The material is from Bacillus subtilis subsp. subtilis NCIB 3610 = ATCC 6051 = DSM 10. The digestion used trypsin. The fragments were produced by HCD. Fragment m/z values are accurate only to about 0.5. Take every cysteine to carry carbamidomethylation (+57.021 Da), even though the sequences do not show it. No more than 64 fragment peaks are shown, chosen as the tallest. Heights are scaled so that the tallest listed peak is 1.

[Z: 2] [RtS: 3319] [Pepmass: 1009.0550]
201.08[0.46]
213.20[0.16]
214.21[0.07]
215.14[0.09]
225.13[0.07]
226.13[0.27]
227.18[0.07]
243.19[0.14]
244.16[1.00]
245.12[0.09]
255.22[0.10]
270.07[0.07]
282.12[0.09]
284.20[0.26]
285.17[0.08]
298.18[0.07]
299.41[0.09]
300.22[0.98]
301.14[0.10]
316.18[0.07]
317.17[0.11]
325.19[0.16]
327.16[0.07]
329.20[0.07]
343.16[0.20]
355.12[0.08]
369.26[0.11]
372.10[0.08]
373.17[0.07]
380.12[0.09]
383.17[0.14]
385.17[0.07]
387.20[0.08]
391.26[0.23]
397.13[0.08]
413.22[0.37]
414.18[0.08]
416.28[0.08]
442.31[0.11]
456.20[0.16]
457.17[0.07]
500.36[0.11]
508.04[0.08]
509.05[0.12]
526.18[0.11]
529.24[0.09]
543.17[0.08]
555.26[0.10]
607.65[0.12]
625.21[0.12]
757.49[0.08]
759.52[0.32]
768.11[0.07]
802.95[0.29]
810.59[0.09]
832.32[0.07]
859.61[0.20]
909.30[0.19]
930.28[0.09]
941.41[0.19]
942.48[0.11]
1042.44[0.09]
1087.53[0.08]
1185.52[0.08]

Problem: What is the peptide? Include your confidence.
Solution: SIVISPFGEVRPCALFPK
Reliability: 0.99

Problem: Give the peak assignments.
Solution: 244.16 is y2 | 391.26 is y3 | 832.32 is y7 | 1087.53 is y9 | 759.52 is y13²⁺ | 802.95 is y14²⁺ | 859.61 is y15²⁺ | 201.08 is b2 | 300.22 is b3 | 413.22 is b4 | 500.36 is b5 | 757.49 is b14²⁺ | 226.13 is y2-H2O | 282.12 is b3-H2O | 385.17 is a4 | 414.18 is b4 13C

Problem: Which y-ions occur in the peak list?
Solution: y2, y3, y7, y9, y13, y14 and y15.

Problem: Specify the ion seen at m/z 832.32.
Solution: m/z 832.32, ion y7, the last 7 residues (PCALFPK), charge 1+.